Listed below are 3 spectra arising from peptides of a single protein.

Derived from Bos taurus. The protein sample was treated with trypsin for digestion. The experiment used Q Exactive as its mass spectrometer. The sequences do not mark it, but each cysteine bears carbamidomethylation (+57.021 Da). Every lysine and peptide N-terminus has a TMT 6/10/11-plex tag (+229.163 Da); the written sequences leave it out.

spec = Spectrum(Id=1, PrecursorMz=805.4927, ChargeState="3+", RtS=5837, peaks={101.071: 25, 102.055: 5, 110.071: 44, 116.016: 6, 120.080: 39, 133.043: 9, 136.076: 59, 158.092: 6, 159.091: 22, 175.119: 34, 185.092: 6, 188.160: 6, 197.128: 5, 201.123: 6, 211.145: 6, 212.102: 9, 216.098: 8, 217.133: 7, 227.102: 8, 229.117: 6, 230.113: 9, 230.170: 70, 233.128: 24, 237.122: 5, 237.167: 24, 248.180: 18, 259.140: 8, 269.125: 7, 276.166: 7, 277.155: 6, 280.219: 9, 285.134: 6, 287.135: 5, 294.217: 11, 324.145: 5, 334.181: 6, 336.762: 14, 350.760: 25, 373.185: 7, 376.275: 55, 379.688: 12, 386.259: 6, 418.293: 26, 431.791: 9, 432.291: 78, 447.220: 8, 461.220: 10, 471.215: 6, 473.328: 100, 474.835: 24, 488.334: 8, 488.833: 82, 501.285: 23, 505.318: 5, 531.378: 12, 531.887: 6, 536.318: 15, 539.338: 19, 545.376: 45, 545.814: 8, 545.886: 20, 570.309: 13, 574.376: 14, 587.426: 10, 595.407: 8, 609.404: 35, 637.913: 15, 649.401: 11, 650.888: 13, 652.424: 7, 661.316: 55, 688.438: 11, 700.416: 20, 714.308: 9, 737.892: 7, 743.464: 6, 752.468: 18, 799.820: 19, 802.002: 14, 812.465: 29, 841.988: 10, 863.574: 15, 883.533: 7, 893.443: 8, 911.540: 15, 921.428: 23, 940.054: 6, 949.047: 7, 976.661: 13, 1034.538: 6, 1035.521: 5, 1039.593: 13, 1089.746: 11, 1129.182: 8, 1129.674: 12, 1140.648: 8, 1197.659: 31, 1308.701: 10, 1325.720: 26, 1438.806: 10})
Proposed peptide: KLYLIQGTQVYIFLTR
Conf.: 99%
Competing matches: -
Peaks accounted for:
175.119	y1
276.166	y2
536.318	y4
649.401	y5
812.465	y6
911.540	y7
1039.593	y8
1140.648	y9
1197.659	y10
1325.720	y11
1438.806	y12
587.426	b1
294.217	b1²⁺
350.760	b2²⁺
863.574	b3
432.291	b3²⁺
976.661	b4
488.833	b4²⁺
1089.746	b5
545.376	b5²⁺
609.404	b6²⁺
637.913	b7²⁺
688.438	b8²⁺
752.468	b9²⁺
802.002	b10²⁺
883.533	b11²⁺
158.092	y1-NH3
259.140	y2-NH3
1308.701	y11-NH3
743.464	b9-H2O²⁺
799.820	parent-NH3³⁺
212.102	internal TQ-H2O
230.113	internal TQ
269.125	internal QGT-H2O
277.155	internal LY
287.135	internal QGT
101.071	immonium Q
120.080	immonium F
136.076	immonium Y
230.170	tag ion

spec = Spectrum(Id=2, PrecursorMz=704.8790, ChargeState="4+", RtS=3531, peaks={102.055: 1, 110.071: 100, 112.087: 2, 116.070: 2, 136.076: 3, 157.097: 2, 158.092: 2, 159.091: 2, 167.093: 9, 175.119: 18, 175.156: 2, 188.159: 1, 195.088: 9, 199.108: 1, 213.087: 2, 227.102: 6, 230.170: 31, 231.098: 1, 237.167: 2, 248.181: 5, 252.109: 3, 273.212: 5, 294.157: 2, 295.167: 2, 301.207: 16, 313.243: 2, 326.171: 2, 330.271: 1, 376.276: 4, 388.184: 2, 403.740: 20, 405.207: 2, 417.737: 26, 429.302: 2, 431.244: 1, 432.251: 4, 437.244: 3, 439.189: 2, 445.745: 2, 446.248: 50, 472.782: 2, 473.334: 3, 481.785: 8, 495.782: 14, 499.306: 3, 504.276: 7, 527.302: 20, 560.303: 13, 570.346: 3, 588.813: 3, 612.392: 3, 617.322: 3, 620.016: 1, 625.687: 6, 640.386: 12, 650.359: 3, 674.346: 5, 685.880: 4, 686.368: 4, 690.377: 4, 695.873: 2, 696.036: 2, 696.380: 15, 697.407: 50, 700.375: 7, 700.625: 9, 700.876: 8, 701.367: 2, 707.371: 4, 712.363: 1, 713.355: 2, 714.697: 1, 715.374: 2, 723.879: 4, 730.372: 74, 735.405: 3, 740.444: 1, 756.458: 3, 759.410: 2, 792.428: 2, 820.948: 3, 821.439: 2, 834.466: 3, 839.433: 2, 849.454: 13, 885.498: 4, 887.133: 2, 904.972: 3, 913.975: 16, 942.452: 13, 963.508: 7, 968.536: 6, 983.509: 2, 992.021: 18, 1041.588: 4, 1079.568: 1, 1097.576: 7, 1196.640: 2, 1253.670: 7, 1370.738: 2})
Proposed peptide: APELGHGVEGGNVAKPDPEVTER
Conf.: 99%
Competing matches: -
Peaks accounted for:
175.119	y1
405.207	y3
504.276	y4
730.372	y6
942.452	y8
650.359	y9²⁺
1370.738	y10
685.880	y10²⁺
735.405	y11²⁺
792.428	y12²⁺
820.948	y13²⁺
849.454	y14²⁺
913.975	y15²⁺
963.508	y16²⁺
992.021	y17²⁺
707.371	y18³⁺
839.433	y22³⁺
301.207	b1
527.302	b3
640.386	b4
697.407	b5
834.466	b6
417.737	b6²⁺
446.248	b7²⁺
495.782	b8²⁺
560.303	b9²⁺
588.813	b10²⁺
617.322	b11²⁺
674.346	b12²⁺
723.879	b13²⁺
625.687	b15³⁺
696.380	b17³⁺
158.092	y1-NH3
388.184	y3-NH3
712.363	y6-H2O
904.972	y15-H2O²⁺
983.509	y17-NH3²⁺
437.244	b7-H2O²⁺
715.374	b13-NH3²⁺
273.212	a1
499.306	a3
612.392	a4
700.375	parent-H2O⁴⁺
700.625	parent-NH3⁴⁺
157.097	internal GV
167.093	internal GH-CO
195.088	internal GH
199.108	internal PE-CO
213.087	internal PD
227.102	internal PE
231.098	internal TE
252.109	internal GHG
294.157	internal HGV
326.171	internal PEV
429.302	internal AK
570.346	internal KPD
102.055	immonium E
110.071	immonium H
112.087	immonium R-NH3
230.170	tag ion
700.876	parent-NH3⁴⁺ M+1

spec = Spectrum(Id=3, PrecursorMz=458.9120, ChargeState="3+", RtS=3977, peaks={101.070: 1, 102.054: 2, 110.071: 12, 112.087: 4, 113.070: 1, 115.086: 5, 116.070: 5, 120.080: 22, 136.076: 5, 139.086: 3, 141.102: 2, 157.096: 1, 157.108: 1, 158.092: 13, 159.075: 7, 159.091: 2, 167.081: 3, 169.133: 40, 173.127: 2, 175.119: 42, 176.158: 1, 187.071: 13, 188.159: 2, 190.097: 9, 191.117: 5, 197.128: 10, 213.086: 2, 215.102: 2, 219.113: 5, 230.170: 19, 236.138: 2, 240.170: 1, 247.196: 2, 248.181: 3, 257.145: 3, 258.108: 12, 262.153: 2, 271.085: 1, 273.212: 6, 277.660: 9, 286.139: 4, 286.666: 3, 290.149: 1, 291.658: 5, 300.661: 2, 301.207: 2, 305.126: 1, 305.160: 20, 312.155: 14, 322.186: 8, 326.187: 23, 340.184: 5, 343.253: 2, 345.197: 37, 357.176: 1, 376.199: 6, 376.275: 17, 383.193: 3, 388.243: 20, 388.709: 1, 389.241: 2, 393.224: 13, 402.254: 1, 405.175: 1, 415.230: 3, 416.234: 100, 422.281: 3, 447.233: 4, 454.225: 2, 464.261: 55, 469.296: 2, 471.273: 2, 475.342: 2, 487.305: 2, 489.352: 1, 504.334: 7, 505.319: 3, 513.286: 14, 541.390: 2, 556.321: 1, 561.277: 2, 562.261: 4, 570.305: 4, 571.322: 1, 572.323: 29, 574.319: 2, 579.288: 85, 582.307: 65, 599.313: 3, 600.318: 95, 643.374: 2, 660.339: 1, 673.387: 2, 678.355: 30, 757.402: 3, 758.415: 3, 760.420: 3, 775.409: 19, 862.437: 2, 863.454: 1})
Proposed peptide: DAPSPVDAAFR
Conf.: 99%
Competing matches: -
Peaks accounted for:
175.119	y1
322.186	y2
393.224	y3
464.261	y4
579.288	y5
290.149	y5²⁺
678.355	y6
775.409	y7
862.437	y8
345.197	b1
416.234	b2
513.286	b3
600.318	b4
157.108	y1-H2O
158.092	y1-NH3
305.160	y2-NH3
376.199	y3-NH3
447.233	y4-NH3
561.277	y5-H2O
562.261	y5-NH3
660.339	y6-H2O
757.402	y7-H2O
582.307	b4-H2O
388.243	a2
572.323	a4
159.075	internal DA-CO
169.133	internal PV-CO
187.071	internal DA
191.117	internal AF-CO
197.128	internal PV
215.102	internal VD
219.113	internal AF
258.108	internal DAA
286.139	internal VDA
312.155	internal PVD
357.176	internal VDAA
383.193	internal PVDA
405.175	internal DAAF
454.225	internal PVDAA
112.087	immonium R-NH3
120.080	immonium F
230.170	tag ion

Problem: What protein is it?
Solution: Hemopexin (HPX, Q3SZV7).

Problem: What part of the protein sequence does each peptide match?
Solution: APELGHGVEGGNVAKPDPEVTER (29-51), DAPSPVDAAFR (94-104), KLYLIQGTQVYIFLTR (310-325).

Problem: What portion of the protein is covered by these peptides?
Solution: Coverage 11% (50/459 residues).